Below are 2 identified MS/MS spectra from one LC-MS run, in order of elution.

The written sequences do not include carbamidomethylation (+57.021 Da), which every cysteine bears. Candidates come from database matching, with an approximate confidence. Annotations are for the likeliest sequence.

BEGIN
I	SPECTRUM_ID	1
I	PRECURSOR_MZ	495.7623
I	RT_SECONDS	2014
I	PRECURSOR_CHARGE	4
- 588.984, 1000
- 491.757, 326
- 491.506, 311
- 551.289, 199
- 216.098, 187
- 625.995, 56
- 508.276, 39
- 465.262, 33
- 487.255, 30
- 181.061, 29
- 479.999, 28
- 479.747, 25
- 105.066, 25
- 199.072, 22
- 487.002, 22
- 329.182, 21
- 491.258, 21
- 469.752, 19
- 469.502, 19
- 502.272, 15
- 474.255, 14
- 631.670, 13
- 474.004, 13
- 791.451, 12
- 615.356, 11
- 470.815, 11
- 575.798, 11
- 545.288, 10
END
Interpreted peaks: y15+++ 588.984; prec-NH3++++ M+1 491.757; prec-NH3++++ 491.506; y14+++ 551.289; b2 216.098; y13+++ 508.276; y12+++ 465.262; b2-NH3 199.072; b3 329.182; prec-H2O++++ 491.258; y4 502.272; y16++++ M+1 474.255; y16+++ 631.670; y16++++ 474.004; y5 615.356
Peptide: SQLEEGREVLSHLQAQR
Reliability: very likely, 90%

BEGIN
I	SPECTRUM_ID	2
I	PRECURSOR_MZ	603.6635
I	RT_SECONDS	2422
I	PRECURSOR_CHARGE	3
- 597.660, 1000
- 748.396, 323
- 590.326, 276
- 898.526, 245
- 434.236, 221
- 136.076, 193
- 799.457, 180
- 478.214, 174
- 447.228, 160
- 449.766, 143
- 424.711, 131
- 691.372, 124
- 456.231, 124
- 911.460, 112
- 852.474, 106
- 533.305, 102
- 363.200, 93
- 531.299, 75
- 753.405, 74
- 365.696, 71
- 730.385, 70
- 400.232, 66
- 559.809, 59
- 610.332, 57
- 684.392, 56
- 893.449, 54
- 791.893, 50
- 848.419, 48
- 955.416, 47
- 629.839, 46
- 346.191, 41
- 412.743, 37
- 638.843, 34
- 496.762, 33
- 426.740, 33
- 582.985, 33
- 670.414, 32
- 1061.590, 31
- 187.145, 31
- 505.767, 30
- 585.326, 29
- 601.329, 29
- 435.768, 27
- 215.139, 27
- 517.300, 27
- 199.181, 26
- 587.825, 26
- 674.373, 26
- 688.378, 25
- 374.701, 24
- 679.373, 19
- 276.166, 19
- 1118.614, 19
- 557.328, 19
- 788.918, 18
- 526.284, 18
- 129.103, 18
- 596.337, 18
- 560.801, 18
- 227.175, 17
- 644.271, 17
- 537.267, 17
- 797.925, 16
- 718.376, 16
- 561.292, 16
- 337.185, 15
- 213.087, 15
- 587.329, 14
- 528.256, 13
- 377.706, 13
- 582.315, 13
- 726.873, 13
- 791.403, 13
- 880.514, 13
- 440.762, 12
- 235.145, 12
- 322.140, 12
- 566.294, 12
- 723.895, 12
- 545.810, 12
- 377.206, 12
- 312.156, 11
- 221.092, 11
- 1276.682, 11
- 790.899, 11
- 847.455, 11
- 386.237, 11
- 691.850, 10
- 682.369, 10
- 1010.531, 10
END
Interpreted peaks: prec-H2O+++ 597.660; y8 748.396; y6 590.326; b8 898.526; y4 434.236; immonium Y 136.076; b7 799.457; y9-H2O++ 447.228; b8++ 449.766; y7 691.372; y9++ 456.231; y9 911.460; y5 533.305; y3 363.200; b9++ 531.299; y8-H2O++ 365.696; y8-H2O 730.385; b7++ 400.232; b10++ 559.809; b11++ 610.332; y9-H2O 893.449; b12-H2O++ 629.839; y7++ 346.191; b12++ 638.843; y10-H2O++ 496.762; b6 670.414; b9 1061.590; a2 187.145; y10++ 505.767; b11-H2O++ 601.329; b2 215.139; b13++ 688.378; y8++ 374.701; b13-H2O++ 679.373; y2 276.166; b10 1118.614; b5 557.328; y15-H2O++ 788.918; y15++ 797.925; y7-H2O++ 337.185; b8-H2O 880.514; b8-H2O++ 440.762; internal YGT 322.140; b14++ 723.895; internal YG 221.092; b12 1276.682; y10 1010.531
Peptide: TIKDVLEVYGTGVASTR
Reliability: near certain, 99%

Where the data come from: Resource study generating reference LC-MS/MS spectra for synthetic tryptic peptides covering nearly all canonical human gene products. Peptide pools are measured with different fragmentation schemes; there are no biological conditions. Sample details: run type: standard. Fragment ions were generated by HCD. The sample consists of synthetic peptides.